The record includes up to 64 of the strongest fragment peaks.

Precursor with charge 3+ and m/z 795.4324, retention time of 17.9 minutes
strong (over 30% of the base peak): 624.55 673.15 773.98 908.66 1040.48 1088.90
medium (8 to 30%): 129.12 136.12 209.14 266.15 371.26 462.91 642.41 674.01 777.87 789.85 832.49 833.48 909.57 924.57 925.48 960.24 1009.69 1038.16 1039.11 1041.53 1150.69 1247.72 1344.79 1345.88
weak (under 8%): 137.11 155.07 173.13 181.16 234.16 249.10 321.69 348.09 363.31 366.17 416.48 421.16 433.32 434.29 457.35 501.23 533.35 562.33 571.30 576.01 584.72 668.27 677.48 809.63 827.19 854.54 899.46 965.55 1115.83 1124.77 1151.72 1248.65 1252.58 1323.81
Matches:
1) HAPPPAAVNGQPPPEPSAPAKVVR (90%)
Formula: C107H170N32O30
Monoisotopic mass: 2383.2761 Da
Precursor error: -0.3 ppm
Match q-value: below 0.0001
Source protein: La-related protein 1 (Larp1, Q6ZQ58)
Location: 105-128
Identified fragments: 181.16 is a2; 209.14 is b2; 321.69 is b7^2; 462.91 is y9^2; 501.23 is y4; 571.30 is b6; 624.55 is y12^2; 642.41 is b7; 673.15 is y13^2; 924.57 is y9; 925.48 is y9 M+1; 1040.48 is b11 or y21^2; 1088.90 is y22^2; 1150.69 is y11; 1151.72 is y11 M+1; 1247.72 is y12; 1248.65 is y12 M+1; 1344.79 is y13; 1345.88 is y13 M+1

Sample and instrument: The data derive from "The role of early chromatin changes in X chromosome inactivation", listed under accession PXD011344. The biological material was derived from Mus musculus. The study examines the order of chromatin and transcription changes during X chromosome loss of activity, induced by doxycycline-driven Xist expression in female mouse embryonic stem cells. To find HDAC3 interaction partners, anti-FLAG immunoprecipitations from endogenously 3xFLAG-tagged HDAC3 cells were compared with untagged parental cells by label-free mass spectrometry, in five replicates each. Sample conditions: strain: TX1072 female embryonic stem cell line or derived clone; material: embryonic stem cell nuclear extract; extract: anti-FLAG immunoprecipitation, on-bead digest. Proteins were proteolysed with trypsin. MS/MS on Orbitrap Fusion, fragmentation by HCD. MS2 resolution: low (0.5 m/z tolerance).